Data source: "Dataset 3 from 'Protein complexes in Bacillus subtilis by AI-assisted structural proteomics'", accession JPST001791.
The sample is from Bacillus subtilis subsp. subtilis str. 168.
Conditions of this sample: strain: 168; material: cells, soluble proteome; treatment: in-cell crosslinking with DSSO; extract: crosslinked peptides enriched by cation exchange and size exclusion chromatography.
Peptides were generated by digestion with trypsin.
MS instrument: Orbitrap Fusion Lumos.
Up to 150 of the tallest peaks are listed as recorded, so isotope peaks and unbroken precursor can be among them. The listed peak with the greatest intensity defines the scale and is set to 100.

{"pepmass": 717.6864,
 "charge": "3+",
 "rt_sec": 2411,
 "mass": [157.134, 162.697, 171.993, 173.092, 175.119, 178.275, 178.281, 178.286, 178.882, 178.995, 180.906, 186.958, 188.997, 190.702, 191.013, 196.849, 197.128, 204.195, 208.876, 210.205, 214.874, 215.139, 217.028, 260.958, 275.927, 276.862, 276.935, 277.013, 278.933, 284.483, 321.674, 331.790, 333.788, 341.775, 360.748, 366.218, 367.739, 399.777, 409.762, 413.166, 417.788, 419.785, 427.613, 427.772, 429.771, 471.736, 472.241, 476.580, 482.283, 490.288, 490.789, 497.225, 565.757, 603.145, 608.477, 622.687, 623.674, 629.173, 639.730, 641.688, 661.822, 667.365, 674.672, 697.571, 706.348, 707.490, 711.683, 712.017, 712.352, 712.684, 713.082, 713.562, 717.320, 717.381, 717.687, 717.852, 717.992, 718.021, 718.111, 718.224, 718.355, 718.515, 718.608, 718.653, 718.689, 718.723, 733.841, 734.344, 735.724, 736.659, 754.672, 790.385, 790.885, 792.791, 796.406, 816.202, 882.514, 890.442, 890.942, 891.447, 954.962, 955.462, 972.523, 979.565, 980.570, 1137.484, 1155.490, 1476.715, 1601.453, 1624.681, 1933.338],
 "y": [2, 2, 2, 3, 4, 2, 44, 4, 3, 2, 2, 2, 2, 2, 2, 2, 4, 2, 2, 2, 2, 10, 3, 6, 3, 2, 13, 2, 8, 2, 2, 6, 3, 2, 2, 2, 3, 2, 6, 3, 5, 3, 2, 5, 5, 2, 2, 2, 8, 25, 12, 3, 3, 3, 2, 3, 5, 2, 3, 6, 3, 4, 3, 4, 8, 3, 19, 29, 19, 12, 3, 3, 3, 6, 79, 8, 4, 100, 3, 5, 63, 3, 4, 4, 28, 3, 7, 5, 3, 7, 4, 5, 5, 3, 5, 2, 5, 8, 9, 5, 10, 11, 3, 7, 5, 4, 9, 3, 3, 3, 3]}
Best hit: ELESLIHQEEFENAAHVR [confident, 99%]
Mods: none
Molecular formula: C93H143N27O32
Monoisotopic mass: 2150.0392 Da
Backbone bonds with an ion: 10 of 17
Protein match: Protein-arginine kinase activator protein (mcsA, P37569)
Measured neutral mass: 2150.037 Da
Ion assignments:
- 175.12: y1 +R
- 482.28: y4 +AHV
- 667.37: y6 +NA
- 796.41: y7 +E
- 472.24: y8²⁺ +F
- 733.84: y12²⁺
- 790.39: y13²⁺ +I
- 890.44: y15²⁺ +SL
- 954.96: y16²⁺ +E
- 674.67: y17³⁺ +L
- 215.14: a2
- 711.68: prec-H2O³⁺
- 712.02: prec-NH3³⁺
- 717.69: prec³⁺
- 712.35: prec-NH3³⁺ isotope
- 712.68: prec-NH3³⁺ 2nd isotope
- 718.02: prec³⁺ isotope
- 718.36: prec³⁺ 2nd isotope
- 734.34: y12²⁺ isotope
- 790.89: y13²⁺ isotope
- 890.94: y15²⁺ isotope
- 891.45: y15²⁺ 2nd isotope
- 955.46: y16²⁺ isotope